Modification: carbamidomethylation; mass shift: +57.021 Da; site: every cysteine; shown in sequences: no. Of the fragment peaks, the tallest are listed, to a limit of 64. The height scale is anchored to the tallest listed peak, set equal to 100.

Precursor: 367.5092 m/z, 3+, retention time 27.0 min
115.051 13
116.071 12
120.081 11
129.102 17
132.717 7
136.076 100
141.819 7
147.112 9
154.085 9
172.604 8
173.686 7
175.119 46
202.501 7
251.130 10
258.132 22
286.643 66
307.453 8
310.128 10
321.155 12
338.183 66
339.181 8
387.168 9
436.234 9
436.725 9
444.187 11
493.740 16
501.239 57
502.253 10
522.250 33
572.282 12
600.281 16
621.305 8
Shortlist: {"GGDRDVYYR": "very strong, 99%"}
Mods: none
Precursor error: +1.0 ppm
Explained intensity: 52%
Cleavages seen: 5 of 8
Neutral mass: 1099.506 Da
Residues whose order the peaks leave open: D3-V6
Peak assignments: 115.051 b2, 136.076 immonium Y, 175.119 y1, 251.130 y3++, 321.155 y2-NH3, 338.183 y2, 444.187 internal GDRD, 493.740 y7++, 522.250 y8++, 572.282 a6, 600.281 b6

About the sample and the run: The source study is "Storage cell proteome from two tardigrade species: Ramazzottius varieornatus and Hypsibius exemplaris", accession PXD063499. The study's record names Ramazzottius varieornatus and Hypsibius exemplaris. Experimental condition: material: storage cells; treatment: starved 48 h. Cleaved with trypsin. Mass spectrometer Orbitrap Exploris 480, fragmentation HCD.